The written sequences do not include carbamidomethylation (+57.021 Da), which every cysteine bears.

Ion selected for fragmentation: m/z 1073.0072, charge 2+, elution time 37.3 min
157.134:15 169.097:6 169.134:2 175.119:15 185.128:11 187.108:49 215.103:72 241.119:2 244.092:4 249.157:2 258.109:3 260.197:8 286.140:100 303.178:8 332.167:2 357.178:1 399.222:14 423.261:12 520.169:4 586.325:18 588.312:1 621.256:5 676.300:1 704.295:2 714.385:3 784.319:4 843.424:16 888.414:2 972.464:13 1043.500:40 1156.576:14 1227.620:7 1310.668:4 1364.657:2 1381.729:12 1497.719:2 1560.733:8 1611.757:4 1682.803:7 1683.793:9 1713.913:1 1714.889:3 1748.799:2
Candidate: DVAIADGEM(+15.99)AIAEEQYYIK, 0.99
Modified residues: oxidation on M9 | Elemental formula: C94H145N21O34S | Mass error: +0.7 ppm | Matched intensity: 82% | Protein match: Paraflagellar rod protein 2C (LMXM_16_1430, E9AQV6) | Location: 288-306 | Precursor neutral mass: 2144.000 Da | Order not fixed by the main ion series: D1-V2, A5-D6, G7-M9, I18-K19
Explained peaks:
| m/z | ion |
|---|---|
| 260.197 | y2 |
| 423.261 | y3 |
| 586.325 | y4 |
| 714.385 | y5 |
| 843.424 | y6 |
| 972.464 | y7 |
| 1043.500 | y8 |
| 1156.576 | y9 |
| 1227.620 | y10 |
| 1560.733 | y13 |
| 215.103 | b2 |
| 286.140 | b3 |
| 399.222 | b4 |
| 1310.668 | y11-CH4SO |
| 1611.757 | y14-CH4SO |
| 187.108 | a2 |
| 157.134 | internal AI-CO |
| 185.128 | internal AI |
| 244.092 | internal ADG |
| 258.109 | internal EQ |
| 332.167 | internal M(+15.99)AI |
| 357.178 | internal IADG |

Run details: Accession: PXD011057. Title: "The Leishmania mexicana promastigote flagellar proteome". This sample is of Leishmania mexicana MHOM/GT/2001/U1103 origin. The sample: run type: fraction series; time: promastigote stage; material: deflagellated cell bodies; extract: detergent-soluble (1% octylglucoside supernatant); fraction: gel slice 3. The peptides come from proteins digested with trypsin. Instrument = Q Exactive.